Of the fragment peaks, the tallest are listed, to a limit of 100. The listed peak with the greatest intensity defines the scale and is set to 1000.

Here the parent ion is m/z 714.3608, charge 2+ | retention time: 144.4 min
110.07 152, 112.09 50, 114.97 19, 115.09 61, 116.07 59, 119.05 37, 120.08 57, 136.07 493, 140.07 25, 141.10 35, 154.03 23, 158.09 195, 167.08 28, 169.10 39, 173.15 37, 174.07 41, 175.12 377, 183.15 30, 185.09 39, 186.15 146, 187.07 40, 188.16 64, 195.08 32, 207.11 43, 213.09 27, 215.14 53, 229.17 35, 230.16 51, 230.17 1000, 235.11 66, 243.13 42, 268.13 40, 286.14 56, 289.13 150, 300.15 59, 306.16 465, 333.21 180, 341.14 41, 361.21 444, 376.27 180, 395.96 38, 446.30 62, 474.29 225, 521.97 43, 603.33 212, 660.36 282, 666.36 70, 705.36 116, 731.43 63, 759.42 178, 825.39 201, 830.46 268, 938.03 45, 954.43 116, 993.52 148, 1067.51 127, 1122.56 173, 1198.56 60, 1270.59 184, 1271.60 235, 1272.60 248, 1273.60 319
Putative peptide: [TMT6plex]-MIEGVAYEMR (secure)
Formula: C59[13C]4H103N14[15N]O18S2 | Theoretical neutral mass: 1426.7151 Da | Share of listed intensity explained: 70% | Cleavages seen: 9 of 9 | Stretches of unproven order: none
Ions assigned: 112.09 -> immonium R-17, 136.07 -> immonium Y, 158.09 -> y1-17, 175.12 -> y1, 187.07 -> internal-EG, 207.11 -> internal-AY-28, 215.14 -> internal-IE-28, 230.17 -> intact tag, 235.11 -> internal-AY, 243.13 -> internal-IE, 268.13 -> internal-EGV-18, 286.14 -> internal-EGV, 289.13 -> y2-17, 300.15 -> internal-IEG, 306.16 -> y2, 333.21 -> a1, 361.21 -> b1, 446.30 -> a2, 474.29 -> b2, 603.33 -> b3, 660.36 -> b4, 705.36 -> precursor-18^2+, 731.43 -> a5, 759.42 -> b5, 825.39 -> y7, 830.46 -> b6, 954.43 -> y8, 993.52 -> b7, 1067.51 -> y9, 1122.56 -> b8

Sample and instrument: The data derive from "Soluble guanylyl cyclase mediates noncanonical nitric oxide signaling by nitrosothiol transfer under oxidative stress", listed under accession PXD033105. The study covers Mus musculus and Rattus norvegicus. Proteins were proteolysed with trypsin. Instrument used: Q Exactive HF.